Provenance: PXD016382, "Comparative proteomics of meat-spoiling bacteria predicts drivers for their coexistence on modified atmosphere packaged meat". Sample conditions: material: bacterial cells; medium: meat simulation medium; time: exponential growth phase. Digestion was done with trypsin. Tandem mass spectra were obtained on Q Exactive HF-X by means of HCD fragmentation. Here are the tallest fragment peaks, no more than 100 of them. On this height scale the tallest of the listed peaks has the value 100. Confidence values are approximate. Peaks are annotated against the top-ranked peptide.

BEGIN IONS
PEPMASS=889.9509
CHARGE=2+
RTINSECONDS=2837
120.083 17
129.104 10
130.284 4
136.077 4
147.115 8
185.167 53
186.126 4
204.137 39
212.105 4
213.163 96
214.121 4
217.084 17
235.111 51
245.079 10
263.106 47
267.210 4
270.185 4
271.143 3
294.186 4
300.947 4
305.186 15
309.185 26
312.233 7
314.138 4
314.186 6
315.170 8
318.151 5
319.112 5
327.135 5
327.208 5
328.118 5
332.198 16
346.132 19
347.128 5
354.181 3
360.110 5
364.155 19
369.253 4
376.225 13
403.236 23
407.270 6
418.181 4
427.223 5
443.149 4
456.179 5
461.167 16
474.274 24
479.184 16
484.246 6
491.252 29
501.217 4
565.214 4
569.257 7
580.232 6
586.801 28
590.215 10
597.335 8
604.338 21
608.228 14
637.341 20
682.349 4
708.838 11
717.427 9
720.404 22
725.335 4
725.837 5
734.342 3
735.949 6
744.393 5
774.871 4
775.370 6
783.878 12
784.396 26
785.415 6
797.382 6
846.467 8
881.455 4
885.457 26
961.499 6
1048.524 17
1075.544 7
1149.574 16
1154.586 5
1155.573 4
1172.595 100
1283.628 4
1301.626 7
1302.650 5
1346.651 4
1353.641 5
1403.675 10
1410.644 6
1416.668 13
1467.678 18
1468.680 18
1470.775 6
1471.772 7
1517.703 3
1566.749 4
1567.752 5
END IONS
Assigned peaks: 147.115 [y1 +K], 204.137 [y2 +G], 332.198 [y3 +Q], 403.236 [y4 +A], 474.274 [y5 +A], 637.341 [y6 +Y], 885.457 [y8 +TF], 1048.524 [y9 +Y], 1149.574 [y10 +T], 1353.641 [y12 +GM[Oxidation]], 1410.644 [y13 +G], 1467.678 [y14 +G], 734.342 [y14^2], 1566.749 [y15 +V], 783.878 [y15^2], 213.163 [b2 +VL], 312.233 [b3 +V], 369.253 [b4 +G], 129.104 [y1-H2O], 186.126 [y2-H2O], 314.186 [y3-H2O], 315.170 [y3-NH3], 1346.651 [y13-CH4SO], 1403.675 [y14-CH4SO], 725.335 [y14-H2O^2], 774.871 [y15-H2O^2], 775.370 [y15-NH3^2], 185.167 [a2], 214.121 [internal VGG], 270.185 [internal LVG], 271.143 [internal AAQ], 319.112 [internal GGGM[Oxidation]], 327.208 [internal LVGG], 120.083 [immonium F], 136.077 [immonium Y], 725.837 [y14-H2O^2 isotope], 1468.680 [y14 isotope], 1567.752 [y15 isotope]
Putative peptide: VLVGGGM[Oxidation]TYTFYAAQGK [90%]
Modifications: oxidation on M7
Precursor error: +9.2 ppm
Bonds covered: 13 of 16
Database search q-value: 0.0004
Protein: Phosphoglycerate kinase (pgk, A0A5F0N648)
Location: 220-236
Organism: Carnobacterium divergens
Precursor neutral mass: 1777.887 Da
Order taken from the database: V1-L2, G6-M7, T10-F11
Likely interfering peptide: DFTDEPNDEIIDATGK/2 at m/z 890.41, with 263.106 [b2], 305.186 [y3], 364.155 [b3], 376.225 [y4], 479.184 [b4], 491.252 [y5], 604.338 [y6], 608.228 [b5], 717.427 [y7], 846.467 [y8], 961.499 [y9], 1075.544 [y10], 1172.595 [y11], 1416.668 [y13]